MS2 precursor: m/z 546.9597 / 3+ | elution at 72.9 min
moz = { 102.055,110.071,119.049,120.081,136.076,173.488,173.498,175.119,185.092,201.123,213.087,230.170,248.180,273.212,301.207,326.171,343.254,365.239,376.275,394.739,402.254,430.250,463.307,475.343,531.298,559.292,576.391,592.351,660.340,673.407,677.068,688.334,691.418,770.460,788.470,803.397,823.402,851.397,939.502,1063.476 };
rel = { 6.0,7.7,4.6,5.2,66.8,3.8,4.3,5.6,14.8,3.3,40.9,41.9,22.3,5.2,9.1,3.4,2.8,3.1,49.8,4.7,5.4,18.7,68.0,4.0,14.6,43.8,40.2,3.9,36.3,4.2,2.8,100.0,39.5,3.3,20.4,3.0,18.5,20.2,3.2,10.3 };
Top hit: [TMT6plex]-AEEEYPDLSK[TMT6plex]
Est. probability: 99%
Mods: a TMT 6/10/11-plex tag on the N-terminus and a TMT 6/10/11-plex tag on K10; Elemental formula: C67[13C]8H117N13[15N]2O25; Error: +1.1 ppm; Matched intensity: 90%; Bond coverage: 9 of 9; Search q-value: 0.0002; Organism: Sus scrofa; Neutral mass: 1637.857 Da
Annotation: 376.275 is y1, 463.307 is y2, 576.391 is y3, 691.418 is y4, 788.470 is y5, 394.739 is y5++, 301.207 is b1, 430.250 is b2, 559.292 is b3, 688.334 is b4, 851.397 is b5, 1063.476 is b7, 673.407 is y4-H2O, 770.460 is y5-H2O, 273.212 is a1, 402.254 is a2, 531.298 is a3, 660.340 is a4, 823.402 is a5, 185.092 is PD-CO internal, 201.123 is LS internal, 213.087 is PD internal, 326.171 is PDL internal, 102.055 is E immonium, 136.076 is Y immonium, 230.170 is tag ion

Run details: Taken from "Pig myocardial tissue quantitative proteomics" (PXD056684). Sample species: Sus scrofa domesticus. Conditions of this sample: strain: Large White; material: myocardial tissue. Proteins were cut into peptides with trypsin. Note that the data were acquired on Orbitrap Fusion with HCD fragmentation.